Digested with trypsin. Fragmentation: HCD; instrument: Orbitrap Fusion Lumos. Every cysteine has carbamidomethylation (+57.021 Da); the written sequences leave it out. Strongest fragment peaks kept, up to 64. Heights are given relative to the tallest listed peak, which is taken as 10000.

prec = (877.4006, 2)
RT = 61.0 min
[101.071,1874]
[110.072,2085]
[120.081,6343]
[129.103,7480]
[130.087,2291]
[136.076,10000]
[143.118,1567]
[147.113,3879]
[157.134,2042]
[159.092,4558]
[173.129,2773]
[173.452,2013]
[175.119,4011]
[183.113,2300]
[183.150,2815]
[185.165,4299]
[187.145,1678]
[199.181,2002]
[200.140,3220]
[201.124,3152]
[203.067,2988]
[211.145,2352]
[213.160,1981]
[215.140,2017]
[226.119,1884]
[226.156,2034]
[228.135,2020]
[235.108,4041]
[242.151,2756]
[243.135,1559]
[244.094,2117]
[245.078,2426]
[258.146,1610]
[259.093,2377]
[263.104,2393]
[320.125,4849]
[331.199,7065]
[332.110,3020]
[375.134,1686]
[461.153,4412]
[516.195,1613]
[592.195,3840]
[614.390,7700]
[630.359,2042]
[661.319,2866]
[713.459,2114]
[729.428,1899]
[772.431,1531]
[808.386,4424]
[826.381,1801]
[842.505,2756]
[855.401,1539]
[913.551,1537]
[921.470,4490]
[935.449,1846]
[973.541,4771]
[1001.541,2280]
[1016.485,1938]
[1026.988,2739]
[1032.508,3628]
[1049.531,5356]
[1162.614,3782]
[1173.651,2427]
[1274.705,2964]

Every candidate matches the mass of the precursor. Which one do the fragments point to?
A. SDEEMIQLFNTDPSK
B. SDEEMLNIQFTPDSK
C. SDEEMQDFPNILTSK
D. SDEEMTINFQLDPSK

The answer is A. Tally of matched b and y ions: 11 for A, 7 for B, 6 for C and 7 for D.

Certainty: near certain
Fragment assignments:
147.11	y1
331.20	y3
661.32	y6
808.39	y7
921.47	y8
1049.53	y9
1162.61	y10
203.07	b2
332.11	b3
461.15	b4
592.20	b5
129.10	y1-H2O
130.09	y1-NH3
1032.51	y9-NH3
101.07	immonium Q
120.08	immonium F